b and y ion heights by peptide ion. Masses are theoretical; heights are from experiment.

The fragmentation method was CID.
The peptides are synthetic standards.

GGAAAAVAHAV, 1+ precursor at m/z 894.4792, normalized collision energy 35
326.1823 ... 500 <y3>; 397.2194 ... 800 <y4>; 399.1987 ... 400 <b6>; 496.2878 ... 300 <y5>; 498.2671 ... 600 <b7>;
567.3250 ... 400 <y6>; 569.3042 ... 900 <b8>; 638.3621 ... 300 <y7>; 706.3631 ... 5698 <b9>; 709.3992 ... 200 <y8>;
777.4002 ... 10000 <b10>; 780.4363 ... 200 <y9>; 837.4577 ... 100 <y10>

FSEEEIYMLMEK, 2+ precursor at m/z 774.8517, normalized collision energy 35
235.1077 ... 306 <b2>; 276.1554 ... 510 <y2>; 364.1503 ... 306 <b3>; 407.1959 ... 3264 <y3>; 464.2375 ... 102 <y7^2>;
493.1929 ... 1122 <b4>; 520.2800 ... 3264 <y4>; 528.7589 ... 1327 <y8^2>; 593.2802 ... 408 <y9^2>; 622.2355 ... 1531 <b5>;
651.3204 ... 4387 <y5>; 657.8015 ... 714 <y10^2>; 701.3174 ... 1122 <y11^2>; 735.3196 ... 3469 <b6>; 814.3838 ... 10000 <y6>;
898.3829 ... 1632 <b7>; 927.4678 ... 4490 <y7>; 1029.4233 ... 1531 <b8>; 1056.5104 ... 3877 <y8>; 1142.5074 ... 2959 <b9>;
1185.5530 ... 2654 <y9>; 1273.5480 ... 1428 <b10>; 1314.5956 ... 2142 <y10>; 1401.6277 ... 714 <y11>; 1402.5906 ... 1327 <b11>

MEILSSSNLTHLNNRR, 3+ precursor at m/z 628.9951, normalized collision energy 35
261.0904 ... 1700 <b2>; 374.1744 ... 1500 <b3>; 487.2585 ... 500 <b4>; 574.2905 ... 200 <b5>; 612.8314 ... 800 <y10^2>;
656.3475 ... 1801 <y11^2>; 699.8635 ... 7100 <y12^2>; 756.4055 ... 7500 <y13^2>; 812.9475 ... 10000 <y14^2>; 877.4688 ... 1700 <y15^2>